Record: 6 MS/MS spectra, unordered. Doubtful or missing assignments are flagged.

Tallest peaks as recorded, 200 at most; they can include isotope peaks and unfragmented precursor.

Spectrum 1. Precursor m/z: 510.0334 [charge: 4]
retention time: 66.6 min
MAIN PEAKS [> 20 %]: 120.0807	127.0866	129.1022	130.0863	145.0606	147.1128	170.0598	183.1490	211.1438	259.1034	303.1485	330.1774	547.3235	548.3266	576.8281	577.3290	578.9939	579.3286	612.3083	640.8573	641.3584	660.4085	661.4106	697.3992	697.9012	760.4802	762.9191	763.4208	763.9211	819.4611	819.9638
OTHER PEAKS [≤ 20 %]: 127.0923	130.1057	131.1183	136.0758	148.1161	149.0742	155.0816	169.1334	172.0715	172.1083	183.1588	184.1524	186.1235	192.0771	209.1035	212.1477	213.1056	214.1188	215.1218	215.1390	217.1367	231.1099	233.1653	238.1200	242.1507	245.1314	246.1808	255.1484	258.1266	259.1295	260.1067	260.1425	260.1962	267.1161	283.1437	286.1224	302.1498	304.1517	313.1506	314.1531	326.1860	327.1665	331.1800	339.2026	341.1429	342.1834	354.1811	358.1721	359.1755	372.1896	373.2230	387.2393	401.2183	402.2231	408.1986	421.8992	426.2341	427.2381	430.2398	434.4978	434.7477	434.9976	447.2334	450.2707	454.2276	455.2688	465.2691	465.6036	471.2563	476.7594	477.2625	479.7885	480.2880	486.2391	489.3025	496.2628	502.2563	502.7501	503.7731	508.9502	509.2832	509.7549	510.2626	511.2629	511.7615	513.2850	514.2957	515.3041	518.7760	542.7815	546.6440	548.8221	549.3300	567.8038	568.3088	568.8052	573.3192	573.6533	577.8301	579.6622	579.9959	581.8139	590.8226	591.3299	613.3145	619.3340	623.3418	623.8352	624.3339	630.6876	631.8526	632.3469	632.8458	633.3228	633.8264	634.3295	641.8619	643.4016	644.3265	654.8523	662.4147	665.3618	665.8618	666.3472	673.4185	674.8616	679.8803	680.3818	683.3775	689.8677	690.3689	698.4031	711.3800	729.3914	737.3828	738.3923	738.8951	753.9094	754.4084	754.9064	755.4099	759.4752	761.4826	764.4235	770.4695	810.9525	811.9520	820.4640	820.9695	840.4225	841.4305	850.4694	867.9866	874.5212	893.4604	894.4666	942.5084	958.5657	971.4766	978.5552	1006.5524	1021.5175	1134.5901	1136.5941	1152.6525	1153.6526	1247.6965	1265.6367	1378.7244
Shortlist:
* [Carbamyl]-MKPLMLQGHERAITQIK, probability 0.70
* MK[Carbamyl]PLMLQGHERAITQIK, probability 0.10
The doubt is over which residue is modified.
Peaks accounted for (top candidate): y1-18 = 129.10, y1-17 = 130.09, y1-18 M+1 = 130.11, y1 = 147.11, y1 M+1 = 148.12, y2 = 260.20, b2-17 = 286.12, b2 = 303.15, b2 M+1 = 304.15, internal-PLM = 342.18, y15^4 = 434.50, y15^4 M+1 = 434.75, y15^4 M+2 = 435.00, internal-PLML = 455.27, y12^3 = 465.27, y12^3 M+1 = 465.60, y8^2 = 479.79, y8^2 M+1 = 480.29, y4 = 489.30, b4-17 = 496.26, b4 = 513.29, y14^3 = 546.64, y10^2 = 576.83, y10^2 M+1 = 577.33, y10^2 M+2 = 577.83, y15^3 = 578.99, y15^3 M+1 = 579.33, y15^3 M+2 = 579.66, y15^3 M+3 = 580.00, y11-18^2 = 631.85, y11-17^2 = 632.35, y11-17^2 M+1 = 632.85, y11^2 = 640.86, y11^2 M+1 = 641.36, y11^2 M+2 = 641.86, b5 = 644.33, y6 = 673.42, y12^2 = 697.40, y12^2 M+1 = 697.90, y12^2 M+2 = 698.40, y13-18^2 = 753.91, y13-17^2 = 754.41, y13-17^2 M+1 = 754.91, y13-17^2 M+2 = 755.41, y13^2 = 762.92, y13^2 M+1 = 763.42, y13^2 M+2 = 763.92, y13^2 M+3 = 764.42, y14-17^2 = 810.95, y14^2 = 819.46, y14^2 M+1 = 819.96, y14^2 M+2 = 820.46, y14^2 M+3 = 820.97, y15^2 = 867.99, y8 = 958.57, y10 = 1152.65, y10 M+1 = 1153.65

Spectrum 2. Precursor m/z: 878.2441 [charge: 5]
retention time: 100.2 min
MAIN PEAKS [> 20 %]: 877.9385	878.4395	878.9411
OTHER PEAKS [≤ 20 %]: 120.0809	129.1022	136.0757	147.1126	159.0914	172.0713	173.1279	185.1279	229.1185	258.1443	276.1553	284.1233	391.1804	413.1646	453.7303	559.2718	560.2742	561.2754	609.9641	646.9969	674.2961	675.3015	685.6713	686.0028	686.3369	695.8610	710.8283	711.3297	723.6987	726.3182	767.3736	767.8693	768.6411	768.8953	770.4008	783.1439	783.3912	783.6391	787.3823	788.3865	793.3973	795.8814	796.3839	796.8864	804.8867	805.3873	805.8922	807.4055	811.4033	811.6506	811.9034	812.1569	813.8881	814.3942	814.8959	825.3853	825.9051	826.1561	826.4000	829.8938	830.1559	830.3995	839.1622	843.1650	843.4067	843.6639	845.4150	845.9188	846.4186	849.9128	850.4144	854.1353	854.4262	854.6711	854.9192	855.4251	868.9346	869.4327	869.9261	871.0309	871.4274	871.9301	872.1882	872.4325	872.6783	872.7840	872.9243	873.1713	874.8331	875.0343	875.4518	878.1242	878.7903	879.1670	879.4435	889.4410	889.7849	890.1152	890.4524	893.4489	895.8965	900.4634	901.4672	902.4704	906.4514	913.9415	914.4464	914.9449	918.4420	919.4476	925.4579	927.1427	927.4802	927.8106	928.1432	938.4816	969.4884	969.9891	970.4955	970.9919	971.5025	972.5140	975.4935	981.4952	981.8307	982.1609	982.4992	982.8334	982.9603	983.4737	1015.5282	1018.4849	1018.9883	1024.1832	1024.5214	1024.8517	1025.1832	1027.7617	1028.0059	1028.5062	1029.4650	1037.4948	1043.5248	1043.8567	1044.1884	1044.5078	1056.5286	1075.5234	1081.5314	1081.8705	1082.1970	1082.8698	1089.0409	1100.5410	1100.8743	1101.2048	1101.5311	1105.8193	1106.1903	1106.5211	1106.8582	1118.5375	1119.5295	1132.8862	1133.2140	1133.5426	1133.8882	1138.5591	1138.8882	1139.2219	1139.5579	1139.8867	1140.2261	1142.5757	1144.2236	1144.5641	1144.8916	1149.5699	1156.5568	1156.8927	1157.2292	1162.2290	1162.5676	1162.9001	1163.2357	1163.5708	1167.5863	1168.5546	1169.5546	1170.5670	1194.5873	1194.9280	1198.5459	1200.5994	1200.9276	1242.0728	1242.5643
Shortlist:
* NYRYEVLTEHDLGVHIDLINRDIYQGDGNALLDPADEK at M+3, probability 0.80
* NYRYEVLTEHDLGVHIDLIN[Deamidated]RDIYQGDGNALLDPADEK at M+2, probability 0.05
Deamidation and a 13C precursor both add about 1 Da.
Source protein: RNA polymerase II-associated factor 1 homolog (LOC113499830, A0A7E5W6E9)
Taxon: Trichoplusia ni
Peaks accounted for (top candidate): y1-18 = 129.10, Y immonium = 136.08, y1 = 147.11, y2-18 = 258.14, y2 = 276.16, internal-DPA = 284.12, y3 = 391.18, internal-PADE = 413.16, y5 = 559.27, y5 M+1 = 560.27, y5 M+2 = 561.28, y6 = 674.30, y6 M+1 = 675.30, b17^3 = 685.67, b17^3 M+1 = 686.00, b17^3 M+2 = 686.34, b11^2 = 710.83, b11^2 M+1 = 711.33, b5 = 726.32, b12^2 = 767.37, b12^2 M+1 = 767.87, y7 = 787.38, y7 M+1 = 788.39, b13^2 = 795.88, b13^2 M+1 = 796.38, b13^2 M+2 = 796.89, b6 = 825.39, b14^2 = 845.42, b14^2 M+1 = 845.92, b14^2 M+2 = 846.42, b22^3 = 889.44, y8 = 900.46, y8 M+1 = 901.47, y8 M+2 = 902.47, b15^2 = 913.94, b15^2 M+1 = 914.45, b15^2 M+2 = 914.94, b23^3 = 927.14, b23^3 M+1 = 927.48, b23^3 M+2 = 927.81, b23^3 M+3 = 928.14, b7 = 938.48, y9 = 971.50, y9 M+1 = 972.51, b24^3 = 981.50, b24^3 M+1 = 981.83, b24^3 M+2 = 982.16, b24^3 M+3 = 982.50, b25^3 = 1024.18, b25^3 M+1 = 1024.52, b25^3 M+2 = 1024.85, b25^3 M+3 = 1025.18, b17^2 = 1028.01, b17^2 M+1 = 1028.51, b18-18^2 = 1075.52, b27^3 = 1081.53, b27^3 M+1 = 1081.87, b27^3 M+2 = 1082.20, b28^3 = 1100.54, b28^3 M+1 = 1100.87, b28^3 M+2 = 1101.20, b28^3 M+3 = 1101.53, b29^3 = 1138.56, b29^3 M+1 = 1138.89, b29^3 M+2 = 1139.22, b29^3 M+3 = 1139.56, y11 = 1142.58, y31^3 = 1149.57, b30^3 = 1162.23, b30^3 M+1 = 1162.57, b30^3 M+2 = 1162.90, b30^3 M+3 = 1163.24, b9 = 1168.55, b9 M+1 = 1169.55, b9 M+2 = 1170.57

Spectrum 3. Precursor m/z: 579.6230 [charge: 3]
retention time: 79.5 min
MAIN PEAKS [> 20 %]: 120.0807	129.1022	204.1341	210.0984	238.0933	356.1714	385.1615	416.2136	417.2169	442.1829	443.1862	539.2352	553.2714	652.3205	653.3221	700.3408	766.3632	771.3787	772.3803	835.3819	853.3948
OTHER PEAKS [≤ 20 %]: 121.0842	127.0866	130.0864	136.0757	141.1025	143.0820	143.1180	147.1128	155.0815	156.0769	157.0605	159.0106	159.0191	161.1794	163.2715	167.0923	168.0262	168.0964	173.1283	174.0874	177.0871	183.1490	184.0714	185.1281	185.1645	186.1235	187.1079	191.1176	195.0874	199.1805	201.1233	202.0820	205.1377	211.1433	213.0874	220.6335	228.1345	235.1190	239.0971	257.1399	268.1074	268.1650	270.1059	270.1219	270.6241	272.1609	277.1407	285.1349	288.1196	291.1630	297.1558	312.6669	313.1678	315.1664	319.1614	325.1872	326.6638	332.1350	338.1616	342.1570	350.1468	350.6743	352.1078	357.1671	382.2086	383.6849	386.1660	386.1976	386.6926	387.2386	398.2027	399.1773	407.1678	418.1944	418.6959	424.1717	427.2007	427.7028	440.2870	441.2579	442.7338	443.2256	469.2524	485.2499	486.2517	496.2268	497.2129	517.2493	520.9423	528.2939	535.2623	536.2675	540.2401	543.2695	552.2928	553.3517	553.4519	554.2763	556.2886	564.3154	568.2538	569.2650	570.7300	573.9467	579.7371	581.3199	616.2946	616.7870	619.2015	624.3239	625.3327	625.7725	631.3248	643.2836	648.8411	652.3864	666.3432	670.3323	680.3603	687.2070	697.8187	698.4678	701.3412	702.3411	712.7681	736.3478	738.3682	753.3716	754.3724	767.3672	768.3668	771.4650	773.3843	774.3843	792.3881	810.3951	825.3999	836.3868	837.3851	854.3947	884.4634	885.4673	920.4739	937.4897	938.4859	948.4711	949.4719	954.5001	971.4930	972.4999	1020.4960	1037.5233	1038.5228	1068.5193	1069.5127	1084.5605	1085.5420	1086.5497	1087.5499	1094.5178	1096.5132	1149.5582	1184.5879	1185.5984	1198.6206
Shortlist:
* [Carbamyl]-GHFGPINSLAFHPDGK, probability 0.90
Matched intensity: 83%
Source protein: Eukaryotic translation initiation factor 3 subunit I (LOC113494477, A0A7E5VK21)
Taxon: Trichoplusia ni
Peaks accounted for: F immonium = 120.08, F immonium M+1 = 121.08, internal-GP-28 = 127.09, y1-18 = 129.10, y1-17 = 130.09, y1 = 147.11, internal-GP = 155.08, internal-SL-28 = 173.13, internal-NS-28 = 174.09, internal-PI-28 = 183.15, internal-NS-18 = 184.07, internal-LA = 185.13, y2-18 = 186.12, y2-17 = 187.11, internal-SL = 201.12, internal-NS = 202.08, y2 = 204.13, y2 M+1 = 205.14, a2 = 210.10, internal-PI = 211.14, internal-PD = 213.09, internal-IN = 228.13, internal-HP = 235.12, b2 = 238.09, b2 M+1 = 239.10, internal-HF-28 = 257.14, internal-GPI = 268.17, internal-PDG = 270.11, b5^2 = 270.12, b5^2 M+1 = 270.62, internal-SLA = 272.16, y5^2 = 277.14, internal-HF = 285.13, internal-INS-18 = 297.16, internal-INS = 315.17, y3 = 319.16, internal-PIN = 325.19, b6^2 = 326.66, y6-17^2 = 342.16, internal-HPD = 350.15, y6^2 = 350.67, internal-AFH = 356.17, a3 = 357.17, internal-GPIN = 382.21, b7^2 = 383.68, b3 = 385.16, b3 M+1 = 386.17, y4-18 = 398.20, internal-HPDG = 407.17, y4 = 416.21, y4 M+1 = 417.22, b8-18^2 = 418.19, b8-18^2 M+1 = 418.70, b4-18 = 424.17, b8^2 = 427.20, b8^2 M+1 = 427.70, b4 = 442.18, y8^2 = 442.73, b4 M+1 = 443.19, internal-LAFH = 469.25, y9^2 = 486.25, internal-FHPD = 497.21, y5-18 = 535.26, y5-18 M+1 = 536.27, b5 = 539.24, b5 M+1 = 540.24, y10^2 = 543.27, y5 = 553.27, y5 M+1 = 554.28, precursor-17^3 = 573.95, a6 = 624.32, a6 M+1 = 625.33, b6 = 652.32, b6 M+1 = 653.32, y6 = 700.34, y6 M+1 = 701.34, y6 M+2 = 702.34, a7 = 738.37, y7-18 = 753.37, y7-18 M+1 = 754.37, b7 = 766.36, b7 M+1 = 767.37, b7 M+2 = 768.37, y7 = 771.38, y7 M+1 = 772.38, y7 M+2 = 773.38, y7 M+3 = 774.38, y15-17^2 = 810.40, a8 = 825.40, b8-18 = 835.38, b8-18 M+1 = 836.39, b8-18 M+2 = 837.39, b8 = 853.39, b8 M+1 = 854.39, y8 = 884.46, y8 M+1 = 885.47, b9-18 = 948.47, b9-18 M+1 = 949.47, y9 = 971.49, y9 M+1 = 972.50, b10-17 = 1020.50, b10 = 1037.52, b10 M+1 = 1038.52, y10-17 = 1068.52, y10 = 1085.54, y10 M+1 = 1086.55, y10 M+2 = 1087.55, b11 = 1184.59, b11 M+1 = 1185.60, y11 = 1198.62

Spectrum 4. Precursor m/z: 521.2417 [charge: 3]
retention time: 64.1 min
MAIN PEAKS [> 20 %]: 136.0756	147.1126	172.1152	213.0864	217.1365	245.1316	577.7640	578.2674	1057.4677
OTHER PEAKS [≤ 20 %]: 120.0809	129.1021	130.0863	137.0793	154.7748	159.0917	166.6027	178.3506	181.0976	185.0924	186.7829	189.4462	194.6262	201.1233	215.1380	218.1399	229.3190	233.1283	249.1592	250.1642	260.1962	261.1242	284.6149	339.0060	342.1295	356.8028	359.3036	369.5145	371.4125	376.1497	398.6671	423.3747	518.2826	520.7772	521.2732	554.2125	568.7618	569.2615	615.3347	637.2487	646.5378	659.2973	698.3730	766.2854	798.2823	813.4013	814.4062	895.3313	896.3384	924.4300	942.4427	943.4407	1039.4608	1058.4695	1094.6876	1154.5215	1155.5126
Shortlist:
* MLYPDEDT[Dehydrated]PEEIK, probability 0.80
* MLYPDED[Dehydrated]TPEEIK, probability 0.10
The doubt is over which residue is modified.
Source protein: Eukaryotic translation initiation factor 3 subunit E (LOC113502235, A0A7E5WFR3)
Taxon: Trichoplusia ni
Peaks accounted for (top candidate): y1-18 = 129.10, y1-17 = 130.09, Y immonium = 136.08, Y immonium M+1 = 137.08, y1 = 147.11, internal-T[Dehydrated]P = 181.10, internal-PD-28 = 185.09, internal-PD = 213.09, a2 = 217.14, a2 M+1 = 218.14, internal-YP-28 = 233.13, b2 = 245.13, y2 = 260.20, internal-YP = 261.12, internal-PDE = 342.13, internal-YPD = 376.15, y4 = 518.28, y10-18^2 = 568.76, y10-18^2 M+1 = 569.26, y10^2 = 577.76, y10^2 M+1 = 578.27, y5 = 615.33, internal-PDEDT[Dehydrated]P = 637.25, y11^2 = 659.30, y6 = 698.37, y7 = 813.40, y7 M+1 = 814.41, y8-18 = 924.43, y8 = 942.44, y8 M+1 = 943.44, y9-18 = 1039.46, y9 = 1057.47, y9 M+1 = 1058.47, y10 = 1154.52

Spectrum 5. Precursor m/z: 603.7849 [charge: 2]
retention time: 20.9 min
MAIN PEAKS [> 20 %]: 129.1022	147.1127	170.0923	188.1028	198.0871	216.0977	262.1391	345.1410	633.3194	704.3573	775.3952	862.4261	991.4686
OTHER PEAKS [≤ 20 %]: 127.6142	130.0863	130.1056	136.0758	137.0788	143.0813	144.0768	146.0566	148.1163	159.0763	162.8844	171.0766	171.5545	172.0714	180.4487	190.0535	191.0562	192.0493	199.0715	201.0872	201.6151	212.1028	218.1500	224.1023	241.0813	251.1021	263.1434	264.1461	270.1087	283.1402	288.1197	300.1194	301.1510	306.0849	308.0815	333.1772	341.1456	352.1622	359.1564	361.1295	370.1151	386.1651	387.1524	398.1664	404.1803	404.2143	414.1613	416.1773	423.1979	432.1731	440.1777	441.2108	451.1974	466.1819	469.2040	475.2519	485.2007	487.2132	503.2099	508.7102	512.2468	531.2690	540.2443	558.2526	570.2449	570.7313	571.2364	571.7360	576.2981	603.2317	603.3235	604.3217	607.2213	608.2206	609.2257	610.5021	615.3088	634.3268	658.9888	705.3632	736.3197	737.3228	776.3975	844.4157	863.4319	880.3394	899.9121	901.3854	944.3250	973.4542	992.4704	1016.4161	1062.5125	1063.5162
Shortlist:
* [Carbamidomethyl]-SAESAAGTAADAK, probability 0.85
Matched intensity: 64%
Source protein: Perilipin-4-like isoform X1 (LOC113502218, A0A7E5WFK9)
Taxon: Trichoplusia ni
Peaks accounted for: y1-18 = 129.10, y1-17 = 130.09, y1-18 M+1 = 130.11, internal-AA = 143.08, y1 = 147.11, y1 M+1 = 148.12, internal-SA = 159.08, a2 = 188.10, b2-18 = 198.09, internal-AE = 201.09, b2 = 216.10, y2 = 218.15, internal-AES-18 = 270.11, internal-AES = 288.12, internal-AAGT = 301.15, y3 = 333.18, b3 = 345.14, internal-AESA = 359.16, a4 = 404.18, y4 = 404.21, b4-18 = 414.16, b4 = 432.17, y5 = 475.25, b5-18 = 485.20, b5 = 503.21, y6 = 576.30, y7-18 = 615.31, y7 = 633.32, y7 M+1 = 634.33, y8 = 704.36, y8 M+1 = 705.36, y9 = 775.40, y9 M+1 = 776.40, y10-18 = 844.42, y10 = 862.43, y10 M+1 = 863.43, y11-18 = 973.45, y11 = 991.47, y11 M+1 = 992.47, y12 = 1062.51, y12 M+1 = 1063.52

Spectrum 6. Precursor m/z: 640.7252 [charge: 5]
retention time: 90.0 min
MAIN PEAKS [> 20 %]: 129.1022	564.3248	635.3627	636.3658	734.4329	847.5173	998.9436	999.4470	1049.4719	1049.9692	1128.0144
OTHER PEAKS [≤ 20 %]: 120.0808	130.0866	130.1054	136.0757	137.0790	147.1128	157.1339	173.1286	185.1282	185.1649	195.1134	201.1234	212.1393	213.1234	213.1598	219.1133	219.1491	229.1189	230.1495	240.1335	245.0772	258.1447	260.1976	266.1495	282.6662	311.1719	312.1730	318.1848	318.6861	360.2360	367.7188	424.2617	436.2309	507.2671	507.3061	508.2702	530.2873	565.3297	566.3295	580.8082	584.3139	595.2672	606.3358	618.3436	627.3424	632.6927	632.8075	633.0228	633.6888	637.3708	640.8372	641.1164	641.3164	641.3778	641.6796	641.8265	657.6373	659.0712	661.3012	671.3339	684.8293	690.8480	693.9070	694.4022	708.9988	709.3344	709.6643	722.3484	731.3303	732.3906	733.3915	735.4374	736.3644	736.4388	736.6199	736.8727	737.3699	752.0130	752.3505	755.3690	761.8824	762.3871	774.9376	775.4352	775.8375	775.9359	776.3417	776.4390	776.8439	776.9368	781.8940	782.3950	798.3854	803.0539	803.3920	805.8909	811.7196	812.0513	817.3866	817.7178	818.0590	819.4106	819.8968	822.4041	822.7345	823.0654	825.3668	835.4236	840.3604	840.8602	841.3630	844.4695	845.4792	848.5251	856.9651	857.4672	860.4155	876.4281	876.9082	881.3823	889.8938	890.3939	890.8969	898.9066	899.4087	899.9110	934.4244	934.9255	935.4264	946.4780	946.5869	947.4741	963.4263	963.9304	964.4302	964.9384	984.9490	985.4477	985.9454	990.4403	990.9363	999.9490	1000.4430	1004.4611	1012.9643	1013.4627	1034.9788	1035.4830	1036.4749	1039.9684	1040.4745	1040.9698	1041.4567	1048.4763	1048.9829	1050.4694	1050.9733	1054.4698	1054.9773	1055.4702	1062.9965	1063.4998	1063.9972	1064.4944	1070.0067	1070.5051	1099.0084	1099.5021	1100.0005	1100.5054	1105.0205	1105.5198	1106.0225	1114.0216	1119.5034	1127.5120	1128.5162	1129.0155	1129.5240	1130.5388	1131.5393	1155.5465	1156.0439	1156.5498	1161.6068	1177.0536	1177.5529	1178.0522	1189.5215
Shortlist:
* [Carbamidomethyl]-VTAFVPRDGC[Carbamidomethyl]LNHIEENDEVLVAGFGRK, probability 0.30
Peaks accounted for: F immonium = 120.08, a1 = 129.10, y1-17 = 130.09, a1 M+1 = 130.11, y1 = 147.11, internal-VL-28 = 185.16, internal-EV-28 = 201.12, internal-VL = 213.16, internal-AF = 219.11, internal-EV = 229.12, a2 = 230.15, b2-18 = 240.13, internal-DE = 245.08, b2 = 258.14, y5^2 = 282.67, b3-18 = 311.17, b3-18 M+1 = 312.17, y6^2 = 318.18, y6^2 M+1 = 318.69, y3 = 360.24, y7^2 = 367.72, y8^2 = 424.26, y4 = 507.31, y5 = 564.32, y5 M+1 = 565.33, y5 M+2 = 566.33, y6 = 635.36, y6 M+1 = 636.37, y6 M+2 = 637.37, b18^3 = 709.00, b18^3 M+1 = 709.33, b18^3 M+2 = 709.66, y7 = 734.43, y7 M+1 = 735.44, y7 M+2 = 736.44, b19^3 = 752.01, b19^3 M+1 = 752.35, y14^2 = 781.89, y14^2 M+1 = 782.40, b14^2 = 819.41, y8 = 847.52, y8 M+1 = 848.53, y9 = 946.59, b18-17^2 = 1054.47, b18-17^2 M+1 = 1054.98, b18-17^2 M+2 = 1055.47, b18^2 = 1063.00, b18^2 M+1 = 1063.50, b18^2 M+2 = 1064.00, b18^2 M+3 = 1064.49, b19^2 = 1127.51, b19^2 M+1 = 1128.01, b19^2 M+2 = 1128.52, b19^2 M+3 = 1129.02, b20^2 = 1177.05, b20^2 M+1 = 1177.55, b20^2 M+2 = 1178.05

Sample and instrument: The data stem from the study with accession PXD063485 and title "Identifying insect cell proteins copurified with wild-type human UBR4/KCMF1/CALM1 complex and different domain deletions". Source organism: Trichoplusia ni. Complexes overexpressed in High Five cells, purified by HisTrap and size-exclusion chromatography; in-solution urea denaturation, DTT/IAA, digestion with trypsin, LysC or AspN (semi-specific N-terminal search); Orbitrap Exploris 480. Cleavage enzyme: trypsin. Instrument = Orbitrap Exploris 480; fragmentation = HCD.